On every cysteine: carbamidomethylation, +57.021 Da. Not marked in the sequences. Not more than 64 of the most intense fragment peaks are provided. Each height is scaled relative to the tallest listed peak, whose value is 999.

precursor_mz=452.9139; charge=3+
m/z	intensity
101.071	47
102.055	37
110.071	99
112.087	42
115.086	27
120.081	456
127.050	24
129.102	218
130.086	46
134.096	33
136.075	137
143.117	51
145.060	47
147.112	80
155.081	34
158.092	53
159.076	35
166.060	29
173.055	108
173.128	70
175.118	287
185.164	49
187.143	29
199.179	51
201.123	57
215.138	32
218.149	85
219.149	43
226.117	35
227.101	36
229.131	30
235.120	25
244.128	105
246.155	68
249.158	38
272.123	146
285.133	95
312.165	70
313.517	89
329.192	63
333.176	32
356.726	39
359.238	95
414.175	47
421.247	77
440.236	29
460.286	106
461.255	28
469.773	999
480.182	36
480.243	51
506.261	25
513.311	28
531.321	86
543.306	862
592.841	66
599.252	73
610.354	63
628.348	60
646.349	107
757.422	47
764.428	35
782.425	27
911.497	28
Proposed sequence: DGVFPEK(+42.05)VNPGR
Est. probability: 0.85
Calculated mass: 1355.7197 Da
Backbone bonds with an ion: 7 of 11
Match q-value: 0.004
Organism: Phaeodactylum tricornutum
Order not shown by the fragments: D1-G2, K7-N9, P10-G11
Ions assigned: [(175.12, "y1"), (329.19, "y3"), (356.73, "y6^2+"), (421.25, "y7^2+"), (469.77, "y8^2+"), (543.31, "y9^2+"), (592.84, "y10^2+"), (173.06, "b2"), (272.12, "b3"), (158.09, "y1-17"), (312.17, "y3-17"), (461.26, "y8-17^2+"), (506.26, "b9-17^2+"), (145.06, "a2"), (244.13, "a3"), (155.08, "internal PG"), (227.10, "internal PE"), (610.35, "internal PEK(+42.05)VN"), (102.06, "Imm-E"), (112.09, "Imm-R-17"), (120.08, "Imm-F")]

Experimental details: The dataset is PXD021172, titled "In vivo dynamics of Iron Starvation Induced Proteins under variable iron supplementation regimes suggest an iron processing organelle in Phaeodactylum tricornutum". The analysed material came from Phaeodactylum tricornutum. The sample: material: cells. The digest was prepared with trypsin. Instrument | Q Exactive Plus.